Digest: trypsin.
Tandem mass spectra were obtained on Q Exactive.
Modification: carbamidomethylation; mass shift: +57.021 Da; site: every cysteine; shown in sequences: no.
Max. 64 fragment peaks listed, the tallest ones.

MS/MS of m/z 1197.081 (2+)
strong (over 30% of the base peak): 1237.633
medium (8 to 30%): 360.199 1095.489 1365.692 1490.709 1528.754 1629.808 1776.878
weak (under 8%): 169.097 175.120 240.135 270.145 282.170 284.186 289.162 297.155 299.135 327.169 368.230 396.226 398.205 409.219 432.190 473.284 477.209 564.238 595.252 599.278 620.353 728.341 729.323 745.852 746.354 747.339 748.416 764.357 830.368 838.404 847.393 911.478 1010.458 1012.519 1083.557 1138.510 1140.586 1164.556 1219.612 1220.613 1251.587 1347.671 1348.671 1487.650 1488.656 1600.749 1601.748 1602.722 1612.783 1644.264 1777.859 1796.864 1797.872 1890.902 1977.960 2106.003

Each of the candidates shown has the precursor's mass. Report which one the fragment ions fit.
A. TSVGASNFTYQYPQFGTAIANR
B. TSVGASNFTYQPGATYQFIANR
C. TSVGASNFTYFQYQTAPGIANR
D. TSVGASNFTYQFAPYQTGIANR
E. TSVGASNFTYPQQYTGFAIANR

Option B, TSVGASNFTYQPGATYQFIANR. Matched b and y ions stand at 13 for A, 19 for B, 12 for C, 13 for D and 15 for E.

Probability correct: 99%
Assigned peaks:
- y1, 175.120
- y2, 289.162
- y3, 360.199
- y4, 473.284
- y5, 620.353
- y6, 748.416
- y7, 911.478
- y8, 1012.519
- y9, 1083.557
- y10, 1140.586
- y11, 1237.633
- y12, 1365.692
- y13, 1528.754
- y14, 1629.808
- y15, 1776.878
- y16, 1890.902
- y17, 1977.960
- y19, 2106.003
- b8, 764.357
- y11-H2O, 1219.612
- y11-NH3, 1220.613
- y12-H2O, 1347.671
- y12-NH3, 1348.671
- y14-NH3, 1612.783
- b3-H2O, 270.145
- b4-H2O, 327.169
- b5-H2O, 398.205
- b7-H2O, 599.278
- b8-H2O, 746.354
- b8-NH3, 747.339
- b9-H2O, 847.393
- b10-H2O, 1010.458
- b11-H2O, 1138.510